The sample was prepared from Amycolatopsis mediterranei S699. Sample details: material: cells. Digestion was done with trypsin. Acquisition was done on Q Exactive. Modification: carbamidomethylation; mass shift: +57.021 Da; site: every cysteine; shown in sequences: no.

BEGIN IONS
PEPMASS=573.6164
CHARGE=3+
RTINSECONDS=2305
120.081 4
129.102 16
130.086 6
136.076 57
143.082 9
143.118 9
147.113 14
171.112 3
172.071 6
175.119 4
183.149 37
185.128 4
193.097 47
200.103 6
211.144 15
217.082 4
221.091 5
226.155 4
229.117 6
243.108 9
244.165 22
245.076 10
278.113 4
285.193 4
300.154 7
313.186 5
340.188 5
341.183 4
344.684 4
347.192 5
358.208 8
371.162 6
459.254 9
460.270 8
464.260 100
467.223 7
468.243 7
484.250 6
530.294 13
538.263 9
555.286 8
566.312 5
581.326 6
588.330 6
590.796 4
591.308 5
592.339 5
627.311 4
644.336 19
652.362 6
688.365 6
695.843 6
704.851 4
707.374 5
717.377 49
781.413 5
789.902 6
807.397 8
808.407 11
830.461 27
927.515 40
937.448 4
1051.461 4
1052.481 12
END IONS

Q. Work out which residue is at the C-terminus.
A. Lysine, symbol K.

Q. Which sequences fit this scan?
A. NGAQLAIDEYNATNPK (confidence 0.99)

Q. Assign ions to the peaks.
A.
- 129.102: y1-H2O+
- 130.086: y1-NH3+
- 136.076: Imm-Y
- 147.113: y1+
- 172.071: b2+
- 226.155: y2-H2O+
- 243.108: b3+
- 244.165: y2+
- 300.154: internal AID
- 313.186: internal AQL
- 341.183: y3-NH3+
- 358.208: y3+
- 371.162: b4+
- 459.254: y4+
- 467.223: b5-NH3+
- 484.250: b5+
- 530.294: y5+
- 538.263: b6-NH3+
- 555.286: b6+
- 627.311: y6-NH3+
- 644.336: y6+
- 807.397: y7+
- 1051.461: y9+
Probably mixed in: GYPIEQLAEK [z=2] - b2+ 221.091, y3+ 347.192, y5+ 588.330, y6+ 717.377, y7+ 830.461, y8+ 927.515